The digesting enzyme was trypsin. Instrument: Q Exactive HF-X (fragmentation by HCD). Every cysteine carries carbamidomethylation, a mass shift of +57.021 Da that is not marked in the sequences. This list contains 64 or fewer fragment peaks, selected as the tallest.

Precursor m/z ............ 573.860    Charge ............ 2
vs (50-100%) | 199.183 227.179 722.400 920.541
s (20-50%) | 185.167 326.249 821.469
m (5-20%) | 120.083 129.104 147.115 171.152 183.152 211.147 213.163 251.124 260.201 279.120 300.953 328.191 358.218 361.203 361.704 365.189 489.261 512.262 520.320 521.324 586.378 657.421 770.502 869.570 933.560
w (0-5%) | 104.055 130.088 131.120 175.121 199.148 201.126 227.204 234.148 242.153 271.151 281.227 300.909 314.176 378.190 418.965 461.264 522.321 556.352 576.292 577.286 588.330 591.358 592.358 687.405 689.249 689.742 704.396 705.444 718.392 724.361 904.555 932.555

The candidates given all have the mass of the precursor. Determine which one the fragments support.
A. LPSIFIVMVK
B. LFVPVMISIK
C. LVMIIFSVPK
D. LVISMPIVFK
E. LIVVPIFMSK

Answer: E

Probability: 99%
Peak identities: a2 at 199.183, y6 at 722.400, b2 at 227.179, y8 at 920.541, b3 at 326.249, internal-IV-CO at 185.167, y7 at 821.469, y4 at 512.262, internal-IV at 213.163, internal-PIF at 358.218, y6^2 at 361.704, internal-FM at 279.120, F immonium at 120.083, internal-FM-CO at 251.124, internal-VV-CO at 171.152, y3 at 365.189, internal-PI at 211.147, internal-PI-CO at 183.152, internal-PIFM at 489.261, y1-H2O at 129.104, y1 at 147.115, y6-H2O at 704.396, internal-PIFMS at 576.292, y2 at 234.148, internal-VV at 199.148, y1-NH3 at 130.088, M immonium at 104.055